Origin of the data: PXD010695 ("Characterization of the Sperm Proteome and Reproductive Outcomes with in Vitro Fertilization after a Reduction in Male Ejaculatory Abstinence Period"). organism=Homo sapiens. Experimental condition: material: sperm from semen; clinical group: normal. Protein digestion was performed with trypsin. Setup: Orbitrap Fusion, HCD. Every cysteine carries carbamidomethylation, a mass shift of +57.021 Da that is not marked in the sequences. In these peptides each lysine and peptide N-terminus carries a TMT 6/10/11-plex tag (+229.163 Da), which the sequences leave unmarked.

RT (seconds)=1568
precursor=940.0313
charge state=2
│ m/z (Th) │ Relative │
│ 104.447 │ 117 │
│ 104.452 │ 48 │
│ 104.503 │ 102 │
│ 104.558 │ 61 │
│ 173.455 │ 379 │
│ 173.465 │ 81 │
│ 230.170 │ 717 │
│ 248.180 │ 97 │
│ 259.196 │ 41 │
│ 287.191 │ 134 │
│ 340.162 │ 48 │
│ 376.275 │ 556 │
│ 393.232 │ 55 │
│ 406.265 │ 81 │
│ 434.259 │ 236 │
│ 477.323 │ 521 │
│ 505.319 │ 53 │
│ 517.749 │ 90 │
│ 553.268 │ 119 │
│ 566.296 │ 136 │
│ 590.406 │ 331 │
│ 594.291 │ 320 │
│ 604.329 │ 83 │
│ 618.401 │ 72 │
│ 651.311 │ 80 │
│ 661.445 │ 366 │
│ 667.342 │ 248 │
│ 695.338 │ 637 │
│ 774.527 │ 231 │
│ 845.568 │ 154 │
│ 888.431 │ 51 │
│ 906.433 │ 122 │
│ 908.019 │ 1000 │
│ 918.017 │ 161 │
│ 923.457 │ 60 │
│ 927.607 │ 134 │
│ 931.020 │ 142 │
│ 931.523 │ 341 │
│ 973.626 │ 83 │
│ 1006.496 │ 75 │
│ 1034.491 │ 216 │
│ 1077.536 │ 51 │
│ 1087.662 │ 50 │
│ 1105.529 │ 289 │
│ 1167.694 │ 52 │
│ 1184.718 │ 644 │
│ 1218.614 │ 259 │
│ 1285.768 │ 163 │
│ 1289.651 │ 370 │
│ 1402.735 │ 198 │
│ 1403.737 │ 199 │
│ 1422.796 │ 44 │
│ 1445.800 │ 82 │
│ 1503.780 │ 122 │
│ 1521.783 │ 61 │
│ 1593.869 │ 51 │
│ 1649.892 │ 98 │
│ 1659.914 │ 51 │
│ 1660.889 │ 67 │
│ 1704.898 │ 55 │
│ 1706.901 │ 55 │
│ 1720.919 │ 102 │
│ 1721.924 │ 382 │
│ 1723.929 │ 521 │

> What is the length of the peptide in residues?
13 residues long.

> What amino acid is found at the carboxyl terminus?
Lysine, symbol K.

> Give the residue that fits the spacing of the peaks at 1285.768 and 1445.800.
gap=160.032; residue=cysteine (C) with carbamidomethylation; residue mass=160.031

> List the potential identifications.
GFCTPNQALAITK, 99%

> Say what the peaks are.
230.17,whole tag
259.20,a1
287.19,b1
340.16,internal PNQ
376.28,y1
406.27,a2
434.26,b2
477.32,y2
566.30,a3
590.41,y3
594.29,b3
661.45,y4
667.34,a4
695.34,b4
774.53,y5
845.57,y6
888.43,b6-H2O
906.43,b6
931.02,precursor-H2O++
931.52,precursor-NH3++
973.63,y7
1006.50,a7
1034.49,b7
1077.54,a8
1087.66,y8
1105.53,b8
1167.69,y9-NH3
1184.72,y9
1218.61,b9
1285.77,y10
1289.65,b10
1402.74,b11
1403.74,b11 isotope
1445.80,y11
1503.78,b12

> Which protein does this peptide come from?
Nuclear pore membrane glycoprotein 210-like (NUP210L, Q5VU65), residues 1594 to 1606.

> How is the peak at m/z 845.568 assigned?
You are looking at y6 at m/z 845.568, which corresponds to the last 6 residues (ALAITK), charge 1+.